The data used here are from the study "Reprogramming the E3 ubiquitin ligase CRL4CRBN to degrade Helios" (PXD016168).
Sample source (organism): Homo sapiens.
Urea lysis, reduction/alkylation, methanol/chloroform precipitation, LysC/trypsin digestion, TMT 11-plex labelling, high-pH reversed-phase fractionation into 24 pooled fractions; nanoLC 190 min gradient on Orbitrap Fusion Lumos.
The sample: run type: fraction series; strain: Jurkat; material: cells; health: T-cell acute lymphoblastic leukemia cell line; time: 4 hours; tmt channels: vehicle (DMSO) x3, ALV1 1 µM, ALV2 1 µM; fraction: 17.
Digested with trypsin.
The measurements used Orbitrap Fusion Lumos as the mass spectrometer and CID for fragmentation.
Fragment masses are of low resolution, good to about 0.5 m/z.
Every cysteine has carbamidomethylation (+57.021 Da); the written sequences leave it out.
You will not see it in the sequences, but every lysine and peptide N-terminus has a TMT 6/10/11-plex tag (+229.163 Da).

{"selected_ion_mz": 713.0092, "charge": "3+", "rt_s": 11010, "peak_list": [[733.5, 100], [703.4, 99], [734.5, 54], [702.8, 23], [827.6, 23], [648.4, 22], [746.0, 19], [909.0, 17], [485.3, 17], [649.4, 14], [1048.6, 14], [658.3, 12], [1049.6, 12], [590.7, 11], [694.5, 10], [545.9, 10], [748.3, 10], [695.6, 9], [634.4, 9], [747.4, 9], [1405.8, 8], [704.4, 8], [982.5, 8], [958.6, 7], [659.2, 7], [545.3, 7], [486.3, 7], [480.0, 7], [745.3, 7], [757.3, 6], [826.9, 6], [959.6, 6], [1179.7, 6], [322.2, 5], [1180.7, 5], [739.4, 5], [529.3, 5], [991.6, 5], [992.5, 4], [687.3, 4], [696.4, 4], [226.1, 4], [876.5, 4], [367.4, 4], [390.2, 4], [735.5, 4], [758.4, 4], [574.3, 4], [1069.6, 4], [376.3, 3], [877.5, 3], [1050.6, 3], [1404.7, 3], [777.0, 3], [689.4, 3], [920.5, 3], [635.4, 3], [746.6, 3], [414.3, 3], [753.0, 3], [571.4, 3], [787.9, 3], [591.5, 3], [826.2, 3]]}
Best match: CPFVPQMGDEVYYFR [0.99]
Mods: only the fixed ones
Chemical formula: C96[13C]4H142N21[15N]O26S2
Monoisotopic mass: 2136.0012 Da
Precursor error: +2.2 ppm
Intensity explained: 46%
Bond coverage: 11 of 14
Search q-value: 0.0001
Protein match: PH-interacting protein (PHIP, Q8WWQ0)
Species: Homo sapiens
Stretches of unproven order: P2-F3, P5-Q6, F14-R15
Annotated peaks:
322.2  y2
390.2  b1
485.3  y3
486.3  y3 M+1
545.3  b7(2+)
590.7  y9(2+)
634.4  b3
635.4  b3 M+1
648.4  y4
702.8  y11(2+)
733.5  b4
734.5  b4 M+1
747.4  y5
826.9  b12(2+)
876.5  y6
958.6  b6
959.6  b6 M+1
991.6  y7
1048.6  y8
1179.7  y9
1404.7  y11